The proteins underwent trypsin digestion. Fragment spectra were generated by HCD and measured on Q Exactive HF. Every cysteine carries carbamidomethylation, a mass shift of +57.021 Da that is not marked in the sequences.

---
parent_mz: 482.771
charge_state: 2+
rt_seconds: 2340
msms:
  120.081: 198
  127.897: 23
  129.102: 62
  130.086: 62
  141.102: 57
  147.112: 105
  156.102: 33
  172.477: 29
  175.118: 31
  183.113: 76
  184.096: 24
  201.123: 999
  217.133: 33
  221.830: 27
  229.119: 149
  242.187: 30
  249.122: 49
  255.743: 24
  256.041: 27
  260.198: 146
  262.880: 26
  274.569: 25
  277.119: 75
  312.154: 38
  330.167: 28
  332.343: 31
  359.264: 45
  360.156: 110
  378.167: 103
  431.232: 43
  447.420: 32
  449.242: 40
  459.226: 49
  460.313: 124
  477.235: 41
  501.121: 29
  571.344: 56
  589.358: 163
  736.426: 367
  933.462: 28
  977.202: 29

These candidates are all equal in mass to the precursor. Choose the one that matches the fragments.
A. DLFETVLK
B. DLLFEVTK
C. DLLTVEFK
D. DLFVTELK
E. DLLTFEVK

Best fit: A

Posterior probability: 99%
Ions assigned: [(201.12, "a2"), (736.43, "y6"), (120.08, "Imm-F"), (589.36, "y5"), (229.12, "b2"), (260.20, "y2"), (460.31, "y4"), (360.16, "int(FET-H2O)"), (147.11, "y1"), (378.17, "int(FET)"), (277.12, "int(FE)"), (130.09, "y1-NH3"), (129.10, "y1-H2O"), (571.34, "y5-H2O"), (249.12, "int(FE-CO)"), (359.26, "y3"), (477.24, "int(FETV)"), (312.15, "int(ETV-H2O)"), (242.19, "y2-H2O"), (330.17, "int(ETV)")]